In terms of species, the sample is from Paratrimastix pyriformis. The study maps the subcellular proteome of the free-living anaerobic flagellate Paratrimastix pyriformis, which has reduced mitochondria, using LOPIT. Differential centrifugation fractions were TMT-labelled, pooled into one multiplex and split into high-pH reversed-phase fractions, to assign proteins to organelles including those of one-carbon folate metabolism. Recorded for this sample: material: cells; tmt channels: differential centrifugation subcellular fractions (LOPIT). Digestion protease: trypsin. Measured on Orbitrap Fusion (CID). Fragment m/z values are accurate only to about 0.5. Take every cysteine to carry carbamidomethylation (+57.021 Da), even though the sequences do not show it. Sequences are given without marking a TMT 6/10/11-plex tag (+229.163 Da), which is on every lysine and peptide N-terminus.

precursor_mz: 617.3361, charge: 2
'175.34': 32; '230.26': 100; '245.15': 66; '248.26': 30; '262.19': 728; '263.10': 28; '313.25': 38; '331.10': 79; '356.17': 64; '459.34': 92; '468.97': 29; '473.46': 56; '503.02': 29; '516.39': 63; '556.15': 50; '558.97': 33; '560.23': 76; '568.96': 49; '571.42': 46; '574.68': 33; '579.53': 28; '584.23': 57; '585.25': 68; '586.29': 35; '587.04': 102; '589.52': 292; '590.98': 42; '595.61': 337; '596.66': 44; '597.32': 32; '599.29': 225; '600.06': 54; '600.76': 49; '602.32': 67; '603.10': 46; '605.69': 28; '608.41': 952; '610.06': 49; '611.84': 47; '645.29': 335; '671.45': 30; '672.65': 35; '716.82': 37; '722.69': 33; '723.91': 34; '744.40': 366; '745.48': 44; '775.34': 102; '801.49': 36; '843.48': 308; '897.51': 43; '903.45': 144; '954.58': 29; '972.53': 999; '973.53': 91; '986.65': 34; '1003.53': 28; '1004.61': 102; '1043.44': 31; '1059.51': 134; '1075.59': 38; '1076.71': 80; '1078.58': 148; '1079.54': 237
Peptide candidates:
* TQGEVVESR [confident, 99%]
Chemical formula: C48[13C]4H89N14[15N]O19
Calculated mass: 1232.6564 Da
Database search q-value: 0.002
Protein: Ubiquitinconjugating enzyme subfamily protein (PAPYR_6789, A0ABQ8UK41)
Location: 1251-1259
Species: Paratrimastix pyriformis
Measured neutral mass: 1232.658 Da
Specificity: one end was not made by the enzyme
Annotation:
'175.34': 32 [?]; '230.26': 100 [?]; '245.15': 66 [y2-NH3]; '248.26': 30 [?]; '262.19': 728 [y2]; '263.10': 28 [?]; '313.25': 38 [?]; '331.10': 79 [?]; '356.17': 64 [?]; '459.34': 92 [b2]; '468.97': 29 [?]; '473.46': 56 [?]; '503.02': 29 [?]; '516.39': 63 [b3]; '556.15': 50 [?]; '558.97': 33 [?]; '560.23': 76 [?]; '568.96': 49 [?]; '571.42': 46 [y5-H2O]; '574.68': 33 [?]; '579.53': 28 [?]; '584.23': 57 [?]; '585.25': 68 [?]; '586.29': 35 [?]; '587.04': 102 [?]; '589.52': 292 [y5]; '590.98': 42 [?]; '595.61': 337 [?]; '596.66': 44 [?]; '597.32': 32 [?]; '599.29': 225 [?]; '600.06': 54 [?]; '600.76': 49 [?]; '602.32': 67 [?]; '603.10': 46 [?]; '605.69': 28 [?]; '608.41': 952 [p-H2O++]; '610.06': 49 [?]; '611.84': 47 [?]; '645.29': 335 [b4]; '671.45': 30 [?]; '672.65': 35 [?]; '716.82': 37 [?]; '722.69': 33 [?]; '723.91': 34 [?]; '744.40': 366 [b5]; '745.48': 44 [b5 isotope]; '775.34': 102 [y7]; '801.49': 36 [?]; '843.48': 308 [b6]; '897.51': 43 [?]; '903.45': 144 [y8]; '954.58': 29 [b7-H2O]; '972.53': 999 [b7]; '973.53': 91 [b7 isotope]; '986.65': 34 [?]; '1003.53': 28 [?]; '1004.61': 102 [?]; '1043.44': 31 [?]; '1059.51': 134 [b8]; '1075.59': 38 [?]; '1076.71': 80 [?]; '1078.58': 148 [?]; '1079.54': 237 [?]